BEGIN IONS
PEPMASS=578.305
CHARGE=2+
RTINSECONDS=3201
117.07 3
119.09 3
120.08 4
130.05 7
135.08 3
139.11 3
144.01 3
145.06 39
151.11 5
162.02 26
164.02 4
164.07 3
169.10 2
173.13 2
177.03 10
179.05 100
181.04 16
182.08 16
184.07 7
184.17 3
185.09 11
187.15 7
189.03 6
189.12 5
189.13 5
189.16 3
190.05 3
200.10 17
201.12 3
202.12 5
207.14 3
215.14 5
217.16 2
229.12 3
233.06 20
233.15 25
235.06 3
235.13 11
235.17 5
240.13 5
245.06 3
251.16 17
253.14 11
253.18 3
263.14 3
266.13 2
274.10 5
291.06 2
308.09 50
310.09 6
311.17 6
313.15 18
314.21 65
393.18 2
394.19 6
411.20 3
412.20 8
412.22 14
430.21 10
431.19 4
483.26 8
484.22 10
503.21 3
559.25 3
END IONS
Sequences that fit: {"(ac)-AAQVAPAAASSLG": "90%"}
Theoretical neutral mass: 1154.5932 Da
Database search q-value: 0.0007
Source protein: AT-rich interactive domain-containing protein 1A (Arid1a, A2BH40)
Species: Mus musculus
Stretches of unproven order: A1-A2, P6-S11, L12-G13
Annotation: 189.12 y(2); 185.09 b(2); 313.15 b(3); 412.22 b(4); 483.26 b(5)

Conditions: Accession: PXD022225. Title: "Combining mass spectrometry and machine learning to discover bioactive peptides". The sample comes from Mus musculus. The peptides were not produced by a protease digestion step. Fragmentation | HCD.